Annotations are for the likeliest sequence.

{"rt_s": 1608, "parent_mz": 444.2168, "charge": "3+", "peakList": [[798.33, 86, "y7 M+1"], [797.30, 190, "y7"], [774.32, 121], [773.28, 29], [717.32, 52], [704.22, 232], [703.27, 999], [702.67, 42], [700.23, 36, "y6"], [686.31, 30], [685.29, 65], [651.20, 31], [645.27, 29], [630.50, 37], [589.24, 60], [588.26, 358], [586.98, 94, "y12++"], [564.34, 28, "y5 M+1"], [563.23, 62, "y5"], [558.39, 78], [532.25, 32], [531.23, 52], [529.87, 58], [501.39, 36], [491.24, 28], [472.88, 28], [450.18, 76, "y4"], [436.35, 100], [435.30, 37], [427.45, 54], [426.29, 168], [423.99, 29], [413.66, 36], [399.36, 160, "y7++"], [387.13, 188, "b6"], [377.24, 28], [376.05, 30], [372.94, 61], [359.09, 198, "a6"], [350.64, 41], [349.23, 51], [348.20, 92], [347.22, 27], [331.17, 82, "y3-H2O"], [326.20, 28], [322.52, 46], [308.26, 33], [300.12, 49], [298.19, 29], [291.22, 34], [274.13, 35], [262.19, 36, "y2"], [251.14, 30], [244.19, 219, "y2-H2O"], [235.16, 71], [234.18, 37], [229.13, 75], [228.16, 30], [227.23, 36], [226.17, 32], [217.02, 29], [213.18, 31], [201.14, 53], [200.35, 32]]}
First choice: ASGGGGFPHLTSDK
Confidence in the match: 0.99
Mods: none | Elemental formula: C57H87N17O20 | Monoisotopic mass: 1329.6313 Da | Precursor mass error: -2.1 ppm | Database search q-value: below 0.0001 | Organism: Bacillus subtilis | Measured neutral mass: 1329.629 Da

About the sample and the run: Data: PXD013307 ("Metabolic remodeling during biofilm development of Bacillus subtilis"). The sample was taken from Bacillus subtilis subsp. subtilis NCIB 3610 = ATCC 6051 = DSM 10. The sample: strain: NCIB 3610; material: pellicle biofilm cells; time: 32 h. The enzyme used for digestion was trypsin. Acquired with HCD fragmentation. Fragment masses are of low resolution, good to about 0.5 m/z.